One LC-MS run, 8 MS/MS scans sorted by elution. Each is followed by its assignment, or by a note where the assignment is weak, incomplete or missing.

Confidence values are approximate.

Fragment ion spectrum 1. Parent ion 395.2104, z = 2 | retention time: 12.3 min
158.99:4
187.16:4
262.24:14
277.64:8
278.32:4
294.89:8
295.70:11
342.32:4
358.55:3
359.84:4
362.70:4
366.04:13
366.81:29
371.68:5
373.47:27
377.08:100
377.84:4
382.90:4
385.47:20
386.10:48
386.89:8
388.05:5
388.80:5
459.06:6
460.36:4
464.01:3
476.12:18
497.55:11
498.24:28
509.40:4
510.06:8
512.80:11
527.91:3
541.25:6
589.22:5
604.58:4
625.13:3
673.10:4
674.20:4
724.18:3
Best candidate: EALVDSR (prob. 65%)
Ion assignments: 262.24 [y2], 377.08 [y3], 386.10 [precursor-H2O^2], 459.06 [y4-NH3], 476.12 [y4], 510.06 [b5-H2O], 589.22 [y5]

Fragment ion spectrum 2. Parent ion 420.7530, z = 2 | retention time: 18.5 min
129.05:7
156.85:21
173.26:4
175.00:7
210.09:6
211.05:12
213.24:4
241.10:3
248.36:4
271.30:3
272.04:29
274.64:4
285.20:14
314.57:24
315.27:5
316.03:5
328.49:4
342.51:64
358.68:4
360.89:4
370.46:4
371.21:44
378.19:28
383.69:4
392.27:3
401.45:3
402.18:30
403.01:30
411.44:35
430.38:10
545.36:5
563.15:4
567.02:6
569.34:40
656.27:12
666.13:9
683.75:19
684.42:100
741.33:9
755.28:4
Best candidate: unassigned

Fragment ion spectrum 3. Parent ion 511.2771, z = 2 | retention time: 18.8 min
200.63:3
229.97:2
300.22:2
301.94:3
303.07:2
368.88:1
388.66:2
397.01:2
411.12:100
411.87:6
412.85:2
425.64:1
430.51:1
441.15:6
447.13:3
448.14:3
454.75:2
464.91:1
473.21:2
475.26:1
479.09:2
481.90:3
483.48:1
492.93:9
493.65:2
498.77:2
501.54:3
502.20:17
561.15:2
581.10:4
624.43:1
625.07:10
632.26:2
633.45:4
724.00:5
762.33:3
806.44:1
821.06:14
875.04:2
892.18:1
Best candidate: LSPVLAM[+15.9949]M[+15.9949]K (prob. 80%)
Ion assignments: 411.12 [y7^2], 441.15 [y3], 454.75 [y8^2], 502.20 [precursor-H2O^2], 581.10 [b6], 625.07 [y5], 724.00 [y6], 821.06 [y7]

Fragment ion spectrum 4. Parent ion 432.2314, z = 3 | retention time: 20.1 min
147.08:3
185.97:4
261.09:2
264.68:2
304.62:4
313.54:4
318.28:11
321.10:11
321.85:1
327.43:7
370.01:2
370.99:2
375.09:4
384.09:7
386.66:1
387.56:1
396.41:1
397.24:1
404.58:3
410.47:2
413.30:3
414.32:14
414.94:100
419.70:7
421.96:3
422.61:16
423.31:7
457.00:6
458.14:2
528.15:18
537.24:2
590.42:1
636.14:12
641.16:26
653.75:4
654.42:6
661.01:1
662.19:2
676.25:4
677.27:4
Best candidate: no peptide assigned

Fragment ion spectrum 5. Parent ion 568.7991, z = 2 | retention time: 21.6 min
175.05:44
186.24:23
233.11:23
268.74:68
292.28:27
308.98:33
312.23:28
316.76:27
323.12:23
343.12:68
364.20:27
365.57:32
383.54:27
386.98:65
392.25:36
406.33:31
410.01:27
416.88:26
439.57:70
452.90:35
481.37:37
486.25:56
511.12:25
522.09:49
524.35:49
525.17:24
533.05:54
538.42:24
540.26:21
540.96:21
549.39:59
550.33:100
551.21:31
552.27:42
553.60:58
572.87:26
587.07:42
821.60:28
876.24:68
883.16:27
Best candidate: no peptide assigned

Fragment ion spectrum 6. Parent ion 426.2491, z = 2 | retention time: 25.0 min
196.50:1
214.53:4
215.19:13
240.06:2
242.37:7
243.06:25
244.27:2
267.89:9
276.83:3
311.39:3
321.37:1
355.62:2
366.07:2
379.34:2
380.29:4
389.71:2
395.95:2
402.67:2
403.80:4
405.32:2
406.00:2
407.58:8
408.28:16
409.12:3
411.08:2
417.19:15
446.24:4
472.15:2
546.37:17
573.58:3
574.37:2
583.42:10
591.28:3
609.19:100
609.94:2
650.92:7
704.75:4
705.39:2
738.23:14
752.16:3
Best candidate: unassigned

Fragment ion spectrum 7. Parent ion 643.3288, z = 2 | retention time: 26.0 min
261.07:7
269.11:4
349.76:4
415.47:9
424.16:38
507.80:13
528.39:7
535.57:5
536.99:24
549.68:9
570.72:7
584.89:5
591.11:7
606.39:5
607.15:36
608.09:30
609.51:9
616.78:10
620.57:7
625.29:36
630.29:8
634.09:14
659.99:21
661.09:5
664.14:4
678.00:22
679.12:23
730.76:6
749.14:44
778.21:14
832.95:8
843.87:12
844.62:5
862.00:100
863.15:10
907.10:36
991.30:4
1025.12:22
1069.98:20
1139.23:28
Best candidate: GSAYEVAAIYNK (prob. 99%)
PTMs: none
Chemical formula: C58H88N14O19
Bond coverage: 9 of 11
Source protein: Phenylalanine--tRNA ligase beta subunit (pheT, A0A2T5IKM8)
Taxon: Trichococcus patagoniensis
Ion assignments: 261.07 [y2], 424.16 [y3], 507.80 [b5], 535.57 [y9^2], 536.99 [y4], 591.11 [y5-NH3], 607.15 [b6], 634.09 [precursor-H2O^2], 659.99 [b7-H2O], 678.00 [b7], 679.12 [y6], 749.14 [b8], 778.21 [y7], 862.00 [b9], 863.15 [b9+i], 907.10 [y8], 1025.12 [b10], 1139.23 [b11]

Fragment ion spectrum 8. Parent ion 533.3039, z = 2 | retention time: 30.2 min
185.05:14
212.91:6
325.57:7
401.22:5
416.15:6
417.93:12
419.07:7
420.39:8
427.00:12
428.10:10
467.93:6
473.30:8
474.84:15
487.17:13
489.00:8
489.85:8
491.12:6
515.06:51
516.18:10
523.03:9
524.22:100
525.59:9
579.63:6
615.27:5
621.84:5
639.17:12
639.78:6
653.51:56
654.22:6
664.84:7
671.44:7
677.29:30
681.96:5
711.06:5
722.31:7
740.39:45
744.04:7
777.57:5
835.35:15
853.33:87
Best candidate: VLLTDTTFR (prob. 90%)
PTMs: none
Chemical formula: C48H80N12O15
Bond coverage: 3 of 8
Source protein: Pyruvate carboxylase (C8U37_10548, A0A2T5IMW3)
Taxon: Trichococcus patagoniensis
Ion assignments: 185.05 [a2], 427.00 [y7^2 or b4], 474.84 [y8-H2O^2], 615.27 [a6], 639.17 [y5], 722.31 [y6-H2O], 740.39 [y6], 835.35 [y7-H2O], 853.33 [y7]

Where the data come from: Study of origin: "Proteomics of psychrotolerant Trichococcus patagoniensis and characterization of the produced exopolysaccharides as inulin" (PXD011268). organism=Trichococcus patagoniensis. Sample details: strain: DSM 18806T; material: cells; treatment: growth at 0 °C; extract: French press lysate, in-gel tryptic digest; fraction: gel slice a. For digestion, trypsin was used. The instrument was LTQ Orbitrap, and the fragmentation method was CID. MS2 resolution: low (0.5 m/z tolerance).